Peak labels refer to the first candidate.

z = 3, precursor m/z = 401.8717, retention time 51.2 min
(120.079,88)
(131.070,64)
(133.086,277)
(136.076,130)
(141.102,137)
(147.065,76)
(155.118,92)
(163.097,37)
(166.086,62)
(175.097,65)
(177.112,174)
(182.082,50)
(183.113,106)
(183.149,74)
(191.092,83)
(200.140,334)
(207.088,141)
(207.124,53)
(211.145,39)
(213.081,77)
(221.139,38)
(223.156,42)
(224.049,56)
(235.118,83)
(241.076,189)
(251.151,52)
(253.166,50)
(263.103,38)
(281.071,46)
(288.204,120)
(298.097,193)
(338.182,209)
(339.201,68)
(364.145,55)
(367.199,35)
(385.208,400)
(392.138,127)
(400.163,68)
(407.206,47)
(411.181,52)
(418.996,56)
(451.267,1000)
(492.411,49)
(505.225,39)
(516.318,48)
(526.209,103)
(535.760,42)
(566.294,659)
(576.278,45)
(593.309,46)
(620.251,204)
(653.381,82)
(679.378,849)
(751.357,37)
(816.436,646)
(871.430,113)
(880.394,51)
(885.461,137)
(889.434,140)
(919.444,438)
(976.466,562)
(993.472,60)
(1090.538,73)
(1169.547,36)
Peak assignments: imm Y 136.08 | y1 182.08 | internal-CH-CO 213.08 | internal-HI-CO 223.16 | internal-CH 241.08 | internal-HI 251.15 | y2 338.18 | y3 451.27 | y4 566.29 | y5 679.38 | y6 816.44 | y7 919.44
Top hit: GNICHIDLRY, 0.99
Modified residues: none | Formula: C52H82N16O15S | Calculated monoisotopic mass: 1202.5866 Da | Mass error: +5.5 ppm | Cleavages seen: 7 of 9 | Protein's organism: Homo sapiens | Neutral mass: 1202.593 Da | Residues the ladder does not order: G1-I3

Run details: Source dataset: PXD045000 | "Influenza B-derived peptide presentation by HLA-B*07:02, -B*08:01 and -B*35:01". Organism(s): Homo sapiens. The sample: strain: C1R.B*35:01; material: B-lymphoblastoid cells; genotype: transfected with HLA-B*35:01; treatment: uninfected; extract: HLA class I peptides immunopurified with W6/32 antibody; fraction: pool 2. Note that the peptides were measured with no protease digestion. The mass spectrometer was Q Exactive.